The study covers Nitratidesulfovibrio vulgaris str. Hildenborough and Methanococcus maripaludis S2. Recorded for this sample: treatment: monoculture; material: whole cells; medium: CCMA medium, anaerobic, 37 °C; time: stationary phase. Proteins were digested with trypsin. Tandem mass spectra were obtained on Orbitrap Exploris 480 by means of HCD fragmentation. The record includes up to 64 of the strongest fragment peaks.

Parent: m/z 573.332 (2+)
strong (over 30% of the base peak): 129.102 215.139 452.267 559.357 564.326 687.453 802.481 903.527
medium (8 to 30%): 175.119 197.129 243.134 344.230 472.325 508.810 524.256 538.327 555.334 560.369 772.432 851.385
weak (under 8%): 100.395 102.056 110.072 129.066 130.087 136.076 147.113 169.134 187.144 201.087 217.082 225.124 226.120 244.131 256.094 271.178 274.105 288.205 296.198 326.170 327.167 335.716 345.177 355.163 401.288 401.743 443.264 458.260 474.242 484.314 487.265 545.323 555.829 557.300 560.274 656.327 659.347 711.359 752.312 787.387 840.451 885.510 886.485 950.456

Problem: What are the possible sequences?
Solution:
1. EITDKSALIR - near certain, 99%

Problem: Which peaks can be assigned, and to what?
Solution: 102.056 a1; 175.119 y1; 215.139 a2; 217.082 internal TD; 225.124 b2-H2O; 243.134 b2; 244.131 internal DK; 271.178 y2-NH3; 288.205 y2; 326.170 b3-H2O; 327.167 internal TDK-H2O; 335.716 y6-NH3^2; 344.230 y6^2; 345.177 internal TDK; 401.288 y3; 401.743 y7^2; 443.264 y8-H2O^2; 452.267 y8^2; 458.260 internal ITDK; 472.325 y4; 508.810 y9^2; 559.357 y5; 564.326 parent-H2O^2; 656.327 b6-H2O; 687.453 y6; 802.481 y7; 840.451 b8-H2O; 885.510 y8-H2O; 903.527 y8
Probable co-eluting peptide: VPVVMM[Oxidation]NANR (2+), giving 197.129 b2; 296.198 b3; 474.242 y4; 787.387 b7; 851.385 y7; 950.456 y8